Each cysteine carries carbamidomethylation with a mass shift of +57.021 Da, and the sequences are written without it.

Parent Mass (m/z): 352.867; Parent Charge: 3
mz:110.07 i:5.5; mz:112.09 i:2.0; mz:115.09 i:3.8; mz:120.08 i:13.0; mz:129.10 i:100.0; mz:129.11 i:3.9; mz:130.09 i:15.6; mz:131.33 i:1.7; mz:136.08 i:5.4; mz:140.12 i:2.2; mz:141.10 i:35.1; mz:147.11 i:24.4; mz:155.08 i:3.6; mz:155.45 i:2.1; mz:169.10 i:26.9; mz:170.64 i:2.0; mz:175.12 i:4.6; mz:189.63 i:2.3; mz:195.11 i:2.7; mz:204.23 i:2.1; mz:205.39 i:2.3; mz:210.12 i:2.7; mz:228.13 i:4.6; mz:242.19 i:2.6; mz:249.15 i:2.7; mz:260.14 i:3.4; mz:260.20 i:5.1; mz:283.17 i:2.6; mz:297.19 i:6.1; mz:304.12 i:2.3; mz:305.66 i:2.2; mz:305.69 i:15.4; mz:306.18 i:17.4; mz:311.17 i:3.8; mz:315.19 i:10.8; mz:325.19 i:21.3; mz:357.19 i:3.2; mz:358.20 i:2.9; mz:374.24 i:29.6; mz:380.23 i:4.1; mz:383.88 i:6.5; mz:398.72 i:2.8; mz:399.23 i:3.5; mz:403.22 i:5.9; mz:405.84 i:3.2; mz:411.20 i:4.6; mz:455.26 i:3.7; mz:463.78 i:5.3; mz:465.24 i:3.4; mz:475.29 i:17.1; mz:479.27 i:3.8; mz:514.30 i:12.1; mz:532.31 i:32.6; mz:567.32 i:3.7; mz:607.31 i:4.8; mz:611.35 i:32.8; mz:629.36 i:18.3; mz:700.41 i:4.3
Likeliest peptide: MKPAPGTGGLK
Posterior probability: 0.99
Chemical formula: C46H81N13O13S; Monoisotopic mass: 1055.5798 Da; Matched intensity: 72%; From protein: Leukocyte receptor cluster member 8 (LENG8, Q96PV6); Residues: 225-235; Order taken from the database: M1-K2
Assigned peaks: 129.10: y1-H2O+, 130.09: y1-NH3+, 141.10: int PA-CO, 147.11: y1+, 155.08: int PG, 169.10: int PA, 228.13: int GGL, 242.19: y2-H2O+, 260.14: b2+, 260.20: y2+, 297.19: int KPA, 306.18: y7-H2O++, 315.19: y7++, 357.19: b3+, 374.24: y4+, 399.23: y9++, 411.20: b4-NH3+, 475.29: y5+, 514.30: y6-H2O+, 532.31: y6+, 611.35: y7-H2O+, 629.36: y7+

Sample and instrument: Sample: Homo sapiens. Proteolysis: trypsin. The spectra were recorded with HCD fragmentation.